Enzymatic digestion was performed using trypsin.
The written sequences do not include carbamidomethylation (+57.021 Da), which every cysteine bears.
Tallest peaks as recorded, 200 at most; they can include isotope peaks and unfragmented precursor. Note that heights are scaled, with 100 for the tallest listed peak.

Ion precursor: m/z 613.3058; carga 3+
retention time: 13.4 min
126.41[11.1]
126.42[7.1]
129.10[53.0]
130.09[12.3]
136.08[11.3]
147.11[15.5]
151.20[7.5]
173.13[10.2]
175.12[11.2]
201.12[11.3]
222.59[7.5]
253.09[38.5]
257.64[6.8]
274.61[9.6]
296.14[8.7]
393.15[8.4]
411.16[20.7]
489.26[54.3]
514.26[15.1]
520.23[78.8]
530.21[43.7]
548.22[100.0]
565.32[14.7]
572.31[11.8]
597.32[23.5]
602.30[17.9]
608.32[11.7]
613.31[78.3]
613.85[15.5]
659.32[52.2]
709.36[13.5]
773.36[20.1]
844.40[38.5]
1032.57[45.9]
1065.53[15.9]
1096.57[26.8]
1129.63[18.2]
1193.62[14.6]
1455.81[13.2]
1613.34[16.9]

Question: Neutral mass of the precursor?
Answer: 1836.896 Da, the result of (m/z minus 1.00728) times 3.

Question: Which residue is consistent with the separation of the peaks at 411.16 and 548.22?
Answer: The two peaks differ by 137.06; this matches histidine (H), residue mass 137.06.

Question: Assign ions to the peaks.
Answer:
- 147.11: y(1)
- 489.26: y(5)
- 773.36: y(7)
- 1096.57: y(10)
- 1193.62: y(11)
- 597.32: y(11)²⁺
- 253.09: b(2)
- 411.16: b(4)
- 548.22: b(5)
- 274.61: b(5)²⁺
- 1065.53: b(10)
- 129.10: y(1)-H2O
- 130.09: y(1)-NH3
- 201.12: y(2)-NH3
- 709.36: y(7)-CH4SO
- 1129.63: y(11)-CH4SO
- 565.32: y(11)-CH4SO²⁺
- 393.15: b(4)-H2O
- 530.21: b(5)-H2O
- 296.14: a(3)
- 608.32: internal PLIHM[Oxidation]

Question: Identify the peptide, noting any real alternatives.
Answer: HDASHPPPLIHM[Oxidation]PSSAK
Confidence: 99%

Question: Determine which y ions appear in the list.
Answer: y1, y5, y7, y10 and y11.

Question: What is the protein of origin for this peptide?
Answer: Glc8 protein (SMACR_07952, A0A8S8ZSQ0), residues 47 to 63.

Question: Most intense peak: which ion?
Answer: m/z 548.22 represents b(5), namely the first 5 residues (HDASH), charge 1+.

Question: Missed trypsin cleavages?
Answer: No missed cleavages.